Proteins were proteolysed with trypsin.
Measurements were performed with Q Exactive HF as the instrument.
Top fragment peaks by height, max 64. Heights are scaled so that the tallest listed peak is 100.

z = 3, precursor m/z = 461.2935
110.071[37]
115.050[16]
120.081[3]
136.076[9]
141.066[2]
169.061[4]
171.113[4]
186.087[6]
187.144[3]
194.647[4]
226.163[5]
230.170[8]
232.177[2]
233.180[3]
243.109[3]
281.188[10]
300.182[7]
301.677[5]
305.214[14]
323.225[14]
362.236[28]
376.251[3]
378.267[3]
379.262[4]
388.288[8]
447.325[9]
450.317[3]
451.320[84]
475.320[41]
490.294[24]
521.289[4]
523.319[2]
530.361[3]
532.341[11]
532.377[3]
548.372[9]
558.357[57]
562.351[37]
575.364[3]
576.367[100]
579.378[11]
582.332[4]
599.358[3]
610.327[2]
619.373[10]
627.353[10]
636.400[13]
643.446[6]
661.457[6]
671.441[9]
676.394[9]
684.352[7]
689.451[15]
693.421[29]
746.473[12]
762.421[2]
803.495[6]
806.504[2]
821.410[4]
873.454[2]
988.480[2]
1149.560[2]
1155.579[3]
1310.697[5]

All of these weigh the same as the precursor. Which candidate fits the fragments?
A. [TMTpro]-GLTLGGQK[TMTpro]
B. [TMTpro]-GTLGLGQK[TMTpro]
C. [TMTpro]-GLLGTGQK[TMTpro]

A, namely [TMTpro]-GLTLGGQK[TMTpro]. b and y ions matched in the spectrum: 12 for A, 9 for B and 8 for C.

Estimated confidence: 0.99
Peak identities: 115.050: int GG | 171.113: int LG | 186.087: int GQ | 226.163: y1++ | 243.109: int GGQ | 305.214: tag ion | 362.236: b1 | 447.325: a2 | 451.320: y1 | 475.320: b2 | 548.372: a3 | 558.357: b3-H2O | 562.351: y2-NH3 | 576.367: b3 | 579.378: y2 | 619.373: y3-NH3 | 636.400: y3 | 661.457: a4 | 671.441: b4-H2O | 676.394: y4-NH3 | 689.451: b4 | 693.421: y4 | 746.473: b5 | 803.495: b6 | 806.504: y5